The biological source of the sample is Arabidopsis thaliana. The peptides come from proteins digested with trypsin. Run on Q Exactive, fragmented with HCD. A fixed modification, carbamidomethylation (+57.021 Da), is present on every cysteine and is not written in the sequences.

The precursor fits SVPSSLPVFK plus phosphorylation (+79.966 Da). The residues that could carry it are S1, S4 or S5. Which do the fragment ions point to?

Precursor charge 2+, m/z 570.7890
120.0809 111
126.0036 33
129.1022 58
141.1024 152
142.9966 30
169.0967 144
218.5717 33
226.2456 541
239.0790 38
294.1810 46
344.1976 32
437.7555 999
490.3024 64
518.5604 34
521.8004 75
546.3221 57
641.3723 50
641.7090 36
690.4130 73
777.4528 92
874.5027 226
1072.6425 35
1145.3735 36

Take y8 2+ at 437.7555, y7 at 777.4528 and y8 at 874.5027: this evidence fits S1 and not S4. The ions y8 2+ at 437.7555, y7 at 777.4528 and y8 at 874.5027 fit S1 and not S5. The modification lies on S1, hence S[Phospho]VPSSLPVFK.

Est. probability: 99%
Peak labels: immonium F = 120.0809 | y1-H2O = 129.1022 | b2-H3PO4 = 169.0967 | a2 = 239.0790 | y2 = 294.1810 | internal-PVF = 344.1976 | y8 2+ = 437.7555 | y4 = 490.3024 | prec-H3PO4 2+ = 521.8004 | y6 = 690.4130 | y7 = 777.4528 | y8 = 874.5027